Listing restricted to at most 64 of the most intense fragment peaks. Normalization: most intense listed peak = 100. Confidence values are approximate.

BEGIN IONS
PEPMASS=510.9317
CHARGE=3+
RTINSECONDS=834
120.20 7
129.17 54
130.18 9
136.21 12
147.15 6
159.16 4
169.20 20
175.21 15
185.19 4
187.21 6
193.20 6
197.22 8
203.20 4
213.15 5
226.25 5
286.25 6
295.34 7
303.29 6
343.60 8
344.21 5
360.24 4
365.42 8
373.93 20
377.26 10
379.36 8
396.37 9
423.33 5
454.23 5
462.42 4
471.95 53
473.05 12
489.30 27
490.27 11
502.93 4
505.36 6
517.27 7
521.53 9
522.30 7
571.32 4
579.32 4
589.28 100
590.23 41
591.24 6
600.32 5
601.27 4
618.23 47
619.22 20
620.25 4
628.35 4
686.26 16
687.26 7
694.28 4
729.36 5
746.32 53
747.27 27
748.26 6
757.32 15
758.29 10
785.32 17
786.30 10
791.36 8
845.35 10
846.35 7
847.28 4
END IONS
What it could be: {"GYRPDPVKEWQR": 0.99}
Molecular formula: C69H103N21O19 | Calculated monoisotopic mass: 1529.7739 Da | Precursor mass error: -0.4 ppm | Backbone bonds with an ion: 8 of 11 | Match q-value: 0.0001 | Neutral mass: 1529.773 Da | Order not shown by the fragments: G1-R3, P4-D5
Assigned peaks: 136.21 = Y immonium | 159.16 = W immonium | 175.21 = y1 | 303.29 = y2 | 343.60 = b6 2+ | 373.93 = y5 2+ | 377.26 = b3 | 423.33 = y6 2+ | 471.95 = y7 2+ | 489.30 = y3 | 490.27 = y3 isotope | 521.53 = b9 2+ | 589.28 = b5 | 590.23 = b5 isotope | 600.32 = y4-H2O | 618.23 = y4 | 619.22 = y4 isotope | 686.26 = b6 | 687.26 = b6 isotope | 746.32 = y5 | 747.27 = y5 isotope | 785.32 = b7 | 786.30 = b7 isotope | 845.35 = y6 | 846.35 = y6 isotope

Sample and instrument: The study covers Drosophila melanogaster and Homo sapiens. Recorded for this sample: strain: S2. Digest: trypsin. Analysis was carried out on Orbitrap Fusion. Fragment masses are of low resolution, good to about 0.5 m/z.